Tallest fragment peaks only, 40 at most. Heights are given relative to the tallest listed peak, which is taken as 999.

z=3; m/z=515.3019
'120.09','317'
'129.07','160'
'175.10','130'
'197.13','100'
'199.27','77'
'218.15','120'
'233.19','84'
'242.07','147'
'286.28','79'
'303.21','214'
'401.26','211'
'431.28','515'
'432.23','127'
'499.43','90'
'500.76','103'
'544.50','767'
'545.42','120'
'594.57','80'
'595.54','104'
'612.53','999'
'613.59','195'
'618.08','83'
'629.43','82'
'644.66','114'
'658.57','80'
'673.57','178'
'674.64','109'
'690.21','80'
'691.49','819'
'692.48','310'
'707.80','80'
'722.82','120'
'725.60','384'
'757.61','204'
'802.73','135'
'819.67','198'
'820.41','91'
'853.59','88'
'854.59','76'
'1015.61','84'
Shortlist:
* KQLELLQFIQQR - 0.99
Modified residues: none
Calculated mass: 1542.8882 Da
Error: -2.8 ppm
Cleavages seen: 9 of 11
Explained peaks: 120.09 is immonium F; 129.07 is b(2)^2; 175.10 is y(1); 286.28 is y(2)-NH3; 303.21 is y(2); 431.28 is y(3); 432.23 is y(3) 13C; 499.43 is b(4); 500.76 is b(8)^2; 544.50 is y(4); 545.42 is y(4) 13C; 594.57 is b(5)-H2O; 595.54 is b(5)-NH3; 612.53 is b(5); 613.59 is b(5) 13C; 644.66 is y(10)^2; 673.57 is y(5)-H2O; 691.49 is y(5); 692.48 is y(5) 13C; 725.60 is b(6); 819.67 is y(6); 853.59 is b(7)

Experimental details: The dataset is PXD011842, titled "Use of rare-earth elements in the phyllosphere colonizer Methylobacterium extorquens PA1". The sample derives from Methylorubrum extorquens PA1. Recorded for this sample: strain: PA1; material: bacterial cells. Cleavage enzyme: trypsin. Spectra were recorded on Orbitrap Fusion using HCD fragmentation. Fragment tolerance: 0.5 m/z.